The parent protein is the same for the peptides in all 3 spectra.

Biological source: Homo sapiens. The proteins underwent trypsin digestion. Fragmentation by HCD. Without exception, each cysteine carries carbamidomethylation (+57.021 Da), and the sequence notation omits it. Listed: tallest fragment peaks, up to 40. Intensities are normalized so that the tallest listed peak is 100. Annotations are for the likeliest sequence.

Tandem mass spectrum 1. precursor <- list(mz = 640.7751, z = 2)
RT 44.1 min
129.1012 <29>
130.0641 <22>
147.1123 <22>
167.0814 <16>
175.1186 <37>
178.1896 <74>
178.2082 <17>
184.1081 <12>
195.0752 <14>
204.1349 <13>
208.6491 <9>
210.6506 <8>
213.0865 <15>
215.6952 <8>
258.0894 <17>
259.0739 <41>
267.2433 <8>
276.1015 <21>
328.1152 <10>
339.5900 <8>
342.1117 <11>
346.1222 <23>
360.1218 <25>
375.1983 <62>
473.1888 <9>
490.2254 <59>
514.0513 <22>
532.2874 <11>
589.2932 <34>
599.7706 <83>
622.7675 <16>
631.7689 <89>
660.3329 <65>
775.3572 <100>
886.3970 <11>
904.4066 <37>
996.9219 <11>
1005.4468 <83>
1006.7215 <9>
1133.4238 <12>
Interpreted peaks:
y7: 775.3572
precursor-H2O^2+: 631.7689
y9: 1005.4468
y6: 660.3329
y3: 375.1983
y4: 490.2254
b2-NH3: 259.0739
y1: 175.1186
y8: 904.4066
y5: 589.2932
b3-NH3: 360.1218
internal TED: 346.1222
b2: 276.1015
b2-H2O: 258.0894
y8-H2O: 886.3970
internal TED-H2O: 328.1152
Leading candidate: QM[+15.9949]TEDAVDAER
ID confidence: 99%

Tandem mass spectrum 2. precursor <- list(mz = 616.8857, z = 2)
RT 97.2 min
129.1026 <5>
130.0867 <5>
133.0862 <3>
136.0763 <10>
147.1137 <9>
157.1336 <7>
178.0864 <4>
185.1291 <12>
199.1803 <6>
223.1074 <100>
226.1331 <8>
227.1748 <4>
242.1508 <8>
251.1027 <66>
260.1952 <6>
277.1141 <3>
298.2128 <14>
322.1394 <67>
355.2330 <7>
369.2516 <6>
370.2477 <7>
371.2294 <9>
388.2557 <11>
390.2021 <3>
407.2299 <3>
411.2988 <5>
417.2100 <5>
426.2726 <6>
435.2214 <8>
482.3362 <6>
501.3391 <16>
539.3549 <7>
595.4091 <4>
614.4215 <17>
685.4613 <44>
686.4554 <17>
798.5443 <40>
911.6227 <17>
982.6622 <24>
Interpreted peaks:
a2: 223.1074
b3: 322.1394
b2: 251.1027
y6: 685.4613
y7: 798.5443
y9: 982.6622
y5: 614.4215
y8: 911.6227
y4: 501.3391
internal ALL: 298.2128
internal AL: 185.1291
y3: 388.2557
imm(Y): 136.0763
y1: 147.1137
y3-NH3: 371.2294
b4: 435.2214
internal LQ: 242.1508
internal AL-CO: 157.1336
internal LLQ: 355.2330
y3-H2O: 370.2477
internal ALLQ: 426.2726
internal LL-CO: 199.1803
internal ALLA: 369.2516
y2: 260.1952
y1-H2O: 129.1026
b4-H2O: 417.2100
internal LLAL: 411.2988
y1-NH3: 130.0867
internal LL: 227.1748
a4: 407.2299
Leading candidate: SYALLALLQLK
ID confidence: 99%

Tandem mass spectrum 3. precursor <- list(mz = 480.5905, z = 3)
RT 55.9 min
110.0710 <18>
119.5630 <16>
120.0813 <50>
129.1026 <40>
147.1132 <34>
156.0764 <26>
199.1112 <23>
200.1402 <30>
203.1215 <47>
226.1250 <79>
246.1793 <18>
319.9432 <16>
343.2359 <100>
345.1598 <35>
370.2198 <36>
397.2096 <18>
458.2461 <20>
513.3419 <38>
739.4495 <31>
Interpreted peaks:
y3: 343.2359
a2: 203.1215
y1-H2O: 129.1026
y5: 513.3419
y7^2+: 370.2198
b3: 345.1598
y1: 147.1132
b4: 458.2461
y2: 246.1793
internal PEGI: 397.2096
Leading candidate: MVNIENPEGIPVK
ID confidence: 99%

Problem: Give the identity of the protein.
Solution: Complement C3 (C3, P01024).